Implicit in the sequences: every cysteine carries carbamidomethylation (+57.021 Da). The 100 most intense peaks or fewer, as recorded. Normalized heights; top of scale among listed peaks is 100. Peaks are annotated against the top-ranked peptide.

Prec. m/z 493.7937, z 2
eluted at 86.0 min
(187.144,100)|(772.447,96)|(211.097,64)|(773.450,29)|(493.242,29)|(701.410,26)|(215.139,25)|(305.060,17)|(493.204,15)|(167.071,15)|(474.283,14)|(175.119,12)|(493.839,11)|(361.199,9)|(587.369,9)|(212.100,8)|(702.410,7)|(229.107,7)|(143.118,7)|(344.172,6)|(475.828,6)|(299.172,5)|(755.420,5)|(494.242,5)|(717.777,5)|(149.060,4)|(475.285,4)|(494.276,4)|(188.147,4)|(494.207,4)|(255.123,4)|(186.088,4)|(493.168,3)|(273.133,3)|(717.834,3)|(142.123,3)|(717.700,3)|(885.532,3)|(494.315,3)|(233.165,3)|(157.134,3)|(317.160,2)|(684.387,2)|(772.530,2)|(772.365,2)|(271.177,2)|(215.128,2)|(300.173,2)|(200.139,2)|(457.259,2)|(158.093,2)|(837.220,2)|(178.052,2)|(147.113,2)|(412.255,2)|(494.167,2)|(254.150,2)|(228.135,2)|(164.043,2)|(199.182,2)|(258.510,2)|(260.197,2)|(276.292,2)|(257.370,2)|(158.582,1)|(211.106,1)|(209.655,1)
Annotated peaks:
m/z 175.119: y1+
m/z 361.199: y2+
m/z 474.283: y3+
m/z 587.369: y4+
m/z 701.410: y5+
m/z 772.447: y6+
m/z 885.532: y7+
m/z 215.139: b2+
m/z 158.093: y1-NH3+
m/z 344.172: y2-NH3+
m/z 457.259: y3-NH3+
m/z 684.387: y5-NH3+
m/z 755.420: y6-NH3+
m/z 187.144: a2+
m/z 186.088: AN internal
m/z 200.139: NI-CO internal
m/z 228.135: NI internal
m/z 299.172: LAN internal
m/z 300.173: LW internal
m/z 412.255: LANI internal
m/z 188.147: a2+ M+1
m/z 475.285: y3+ M+1
m/z 702.410: y5+ M+1
m/z 773.450: y6+ M+1
Possible identities:
#1 TLANILWR	0.99
PTMs: none; Chemical formula: C46H75N13O11; Measured neutral mass: 985.573 Da

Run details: The origin of the sample is Mus musculus. Conditions of this sample: material: cerebrospinal fluid. enzyme=trypsin. For these measurements the instrument was Q Exactive HF and fragmentation was done by HCD.